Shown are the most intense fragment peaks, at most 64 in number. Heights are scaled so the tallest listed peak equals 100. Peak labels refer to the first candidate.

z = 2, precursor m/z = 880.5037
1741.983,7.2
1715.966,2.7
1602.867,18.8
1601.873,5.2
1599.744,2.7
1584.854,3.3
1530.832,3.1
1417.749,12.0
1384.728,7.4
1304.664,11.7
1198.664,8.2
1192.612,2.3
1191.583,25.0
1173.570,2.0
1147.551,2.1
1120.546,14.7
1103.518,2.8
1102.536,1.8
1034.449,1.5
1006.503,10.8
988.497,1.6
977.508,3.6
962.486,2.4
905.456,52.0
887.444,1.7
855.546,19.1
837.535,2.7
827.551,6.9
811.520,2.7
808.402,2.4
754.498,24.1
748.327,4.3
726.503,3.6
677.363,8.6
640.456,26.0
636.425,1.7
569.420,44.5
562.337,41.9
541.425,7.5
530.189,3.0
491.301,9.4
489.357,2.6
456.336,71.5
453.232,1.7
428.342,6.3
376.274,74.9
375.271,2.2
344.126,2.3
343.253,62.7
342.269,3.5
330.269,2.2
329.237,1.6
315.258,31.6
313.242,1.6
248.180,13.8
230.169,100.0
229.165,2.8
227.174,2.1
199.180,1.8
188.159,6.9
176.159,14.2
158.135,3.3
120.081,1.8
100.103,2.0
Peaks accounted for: y1 376.274, y2 491.301, y3 562.337, y4 677.363, y5 808.402, y6 905.456, y6(2+) 453.232, y7 1006.503, y8 1120.546, y9 1191.583, y10 1304.664, y11 1417.749, b1 343.253, b2 456.336, b3 569.420, b4 640.456, b5 754.498, b6 855.546, b9 1198.664, b11 1384.728, y6-18 887.444, y7-18 988.497, y8-18 1102.536, y8-17 1103.518, y9-18 1173.570, b6-18 837.535, a1 315.258, a2 428.342, a3 541.425, a5 726.503, a6 827.551, int. LI-28 199.180, int. LI 227.174, int. PMD 344.126, int. PMDAD 530.189, tag ion 230.169
Leading candidate: (+229.16)-ILIANTPMDADK(+229.16) (99%)
Formula: C72[13C]8H136N16[15N]2O23S
Precursor error: -1.5 ppm
Cleavages seen: 11 of 11
Observed mass: 1758.993 Da
Stretches of unproven order: none

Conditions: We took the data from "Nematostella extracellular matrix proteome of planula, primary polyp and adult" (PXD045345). Biological source: Nematostella vectensis. Sample details: material: decellularized mesoglea (extracellular matrix). The proteins had been digested by trypsin. The instrument used was Q Exactive.